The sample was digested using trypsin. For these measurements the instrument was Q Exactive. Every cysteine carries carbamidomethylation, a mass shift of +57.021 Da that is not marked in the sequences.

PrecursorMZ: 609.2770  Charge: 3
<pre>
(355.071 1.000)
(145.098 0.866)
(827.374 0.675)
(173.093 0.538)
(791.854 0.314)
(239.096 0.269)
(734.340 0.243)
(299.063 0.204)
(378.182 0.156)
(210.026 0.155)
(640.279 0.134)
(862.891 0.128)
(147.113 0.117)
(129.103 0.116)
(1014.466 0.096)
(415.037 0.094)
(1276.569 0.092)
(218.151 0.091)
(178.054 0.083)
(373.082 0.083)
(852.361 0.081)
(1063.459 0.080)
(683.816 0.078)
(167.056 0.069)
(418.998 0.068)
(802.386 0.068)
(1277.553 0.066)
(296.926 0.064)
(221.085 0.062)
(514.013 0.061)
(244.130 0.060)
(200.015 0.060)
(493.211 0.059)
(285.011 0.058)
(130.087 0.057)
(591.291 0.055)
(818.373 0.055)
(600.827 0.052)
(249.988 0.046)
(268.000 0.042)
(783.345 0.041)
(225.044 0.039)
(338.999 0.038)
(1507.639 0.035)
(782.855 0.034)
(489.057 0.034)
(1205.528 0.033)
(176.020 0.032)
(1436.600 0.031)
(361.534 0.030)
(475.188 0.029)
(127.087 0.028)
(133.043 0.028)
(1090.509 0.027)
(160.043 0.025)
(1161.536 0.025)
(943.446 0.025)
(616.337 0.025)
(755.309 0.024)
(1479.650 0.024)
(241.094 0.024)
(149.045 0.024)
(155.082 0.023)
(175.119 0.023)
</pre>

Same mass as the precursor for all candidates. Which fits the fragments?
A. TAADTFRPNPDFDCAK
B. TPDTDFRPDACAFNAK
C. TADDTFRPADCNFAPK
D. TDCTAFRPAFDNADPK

Candidate A: TAADTFRPNPDFDCAK.

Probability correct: 99%
Identified fragments: 129.10 (y1-H2O); 130.09 (y1-NH3); 133.04 (immonium C(cam)); 145.10 (a2); 147.11 (y1); 155.08 (b2-H2O); 173.09 (b2); 218.15 (y2); 244.13 (b3); 378.18 (y3); 493.21 (y4); 640.28 (y5); 683.82 (y11++); 734.34 (y12++); 755.31 (y6); 782.86 (y13-H2O++); 783.35 (y13-NH3++); 791.85 (y13++); 818.37 (y14-H2O++); 827.37 (y14++); 852.36 (y7); 862.89 (y15++); 1063.46 (y9)